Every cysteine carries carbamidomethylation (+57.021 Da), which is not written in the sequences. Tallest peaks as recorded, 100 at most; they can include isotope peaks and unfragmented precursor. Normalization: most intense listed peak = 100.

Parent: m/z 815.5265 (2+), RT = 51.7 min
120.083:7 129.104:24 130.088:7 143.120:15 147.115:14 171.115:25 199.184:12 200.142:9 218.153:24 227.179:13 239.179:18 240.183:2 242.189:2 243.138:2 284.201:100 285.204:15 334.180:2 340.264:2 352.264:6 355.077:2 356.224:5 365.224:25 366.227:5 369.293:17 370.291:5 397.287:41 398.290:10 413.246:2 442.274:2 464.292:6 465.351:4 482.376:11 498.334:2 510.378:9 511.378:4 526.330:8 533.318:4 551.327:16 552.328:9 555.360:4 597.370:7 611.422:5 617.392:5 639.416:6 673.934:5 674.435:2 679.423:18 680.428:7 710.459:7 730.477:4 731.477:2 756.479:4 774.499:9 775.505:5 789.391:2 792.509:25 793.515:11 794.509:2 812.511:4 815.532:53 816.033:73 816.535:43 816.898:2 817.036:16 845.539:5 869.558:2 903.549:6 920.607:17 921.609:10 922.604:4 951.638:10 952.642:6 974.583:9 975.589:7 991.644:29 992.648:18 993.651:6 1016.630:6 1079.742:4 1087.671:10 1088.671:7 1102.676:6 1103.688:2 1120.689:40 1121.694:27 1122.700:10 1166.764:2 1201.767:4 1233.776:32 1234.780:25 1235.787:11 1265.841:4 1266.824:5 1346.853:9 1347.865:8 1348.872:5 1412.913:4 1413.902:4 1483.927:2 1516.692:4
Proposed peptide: GLLLLEAKLKSVFAK - almost certain, 99%
PTMs: none | Molecular formula: C78H136N18O19 | Precursor error: +9.5 ppm | Bonds covered: 13 of 14 | Source protein: GrpE protein homolog 2, mitochondrial (GRPEL2, Q8TAA5) | Location: 146-160
Interpreted peaks: [(147.12, "y1"), (218.15, "y2"), (365.22, "y3"), (464.29, "y4"), (551.33, "y5"), (679.42, "y6"), (792.51, "y7"), (920.61, "y8"), (991.64, "y9"), (1120.69, "y10"), (1233.78, "y11"), (617.39, "y11(2+)"), (1346.85, "y12"), (673.93, "y12(2+)"), (730.48, "y13(2+)"), (171.12, "b2"), (284.20, "b3"), (397.29, "b4"), (510.38, "b5"), (639.42, "b6"), (710.46, "b7"), (951.64, "b9"), (1079.74, "b10"), (1166.76, "b11"), (1265.84, "b12"), (1412.91, "b13"), (129.10, "y1-18"), (130.09, "y1-17"), (200.14, "y2-18"), (533.32, "y5-18"), (774.50, "y7-18"), (1102.68, "y10-18"), (143.12, "a2"), (369.29, "a4"), (482.38, "a5"), (611.42, "a6"), (815.53, "precursor(2+)"), (199.18, "internal LL-28"), (227.18, "internal LL"), (242.19, "internal KL"), (243.14, "internal LE"), (334.18, "internal SVF"), (340.26, "internal LLL"), (356.22, "internal LLE"), (442.27, "internal LEAK"), (120.08, "Imm-F"), (285.20, "b3 13C"), (366.23, "y3 13C"), (398.29, "b4 13C"), (511.38, "b5 13C"), (552.33, "y5 13C"), (674.44, "y12(2+) 13C"), (680.43, "y6 13C"), (775.51, "y7-18 13C"), (793.52, "y7 13C"), (816.03, "precursor(2+) 13C"), (816.54, "precursor(2+) 13C2"), (817.04, "precursor(2+) 13C3"), (921.61, "y8 13C"), (922.60, "y8 13C2"), (952.64, "b9 13C"), (992.65, "y9 13C"), (993.65, "y9 13C2"), (1103.69, "y10-18 13C"), (1121.69, "y10 13C"), (1122.70, "y10 13C2"), (1234.78, "y11 13C"), (1235.79, "y11 13C2"), (1347.87, "y12 13C"), (1348.87, "y12 13C2")]

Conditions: The analysed material came from Homo sapiens. Digestion was done with trypsin. Fragmentation type: HCD.